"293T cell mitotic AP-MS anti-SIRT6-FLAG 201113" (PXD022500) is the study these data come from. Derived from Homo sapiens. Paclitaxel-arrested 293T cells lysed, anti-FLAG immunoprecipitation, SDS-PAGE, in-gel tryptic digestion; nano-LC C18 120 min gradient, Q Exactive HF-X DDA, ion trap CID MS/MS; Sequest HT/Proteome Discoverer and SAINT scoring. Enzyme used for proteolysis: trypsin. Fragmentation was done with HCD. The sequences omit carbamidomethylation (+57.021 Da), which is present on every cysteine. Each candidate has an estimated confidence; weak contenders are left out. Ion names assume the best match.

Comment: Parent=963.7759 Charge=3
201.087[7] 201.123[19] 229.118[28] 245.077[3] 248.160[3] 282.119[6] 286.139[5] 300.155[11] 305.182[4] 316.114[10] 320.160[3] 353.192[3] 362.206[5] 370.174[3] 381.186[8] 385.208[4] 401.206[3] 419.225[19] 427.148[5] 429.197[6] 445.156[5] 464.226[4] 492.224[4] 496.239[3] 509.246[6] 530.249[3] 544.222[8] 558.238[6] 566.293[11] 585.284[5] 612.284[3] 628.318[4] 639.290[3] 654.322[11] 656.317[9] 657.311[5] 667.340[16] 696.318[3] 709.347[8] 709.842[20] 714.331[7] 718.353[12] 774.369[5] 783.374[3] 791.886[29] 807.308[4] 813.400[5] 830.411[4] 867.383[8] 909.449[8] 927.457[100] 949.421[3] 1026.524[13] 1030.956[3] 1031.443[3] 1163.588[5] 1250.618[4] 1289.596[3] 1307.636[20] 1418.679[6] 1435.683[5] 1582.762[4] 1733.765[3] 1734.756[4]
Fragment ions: y2 = 248.16, y3 = 305.18, y4 = 362.21, y5 = 419.23, y6 = 566.29, y7 = 667.34, y8 = 830.41, y9 = 927.46, b2 = 229.12, b3 = 300.16, b4 = 429.20, b5 = 544.22, y9-H2O = 909.45, a2 = 201.12, a4 = 401.21, EA internal = 201.09, ED internal = 245.08, AED internal = 316.11, GVY internal = 320.16, EAED internal = 445.16
Possible identities:
- VEAEDVGVYYCAHNLELPYTFGGGTK, 0.90
Modifications: only the fixed ones
Elemental formula: C130H189N31O42S
Mass error: -9.3 ppm
Bonds covered: 12 of 25
Order taken from the database: V1-E2, V6-L17, T25-K26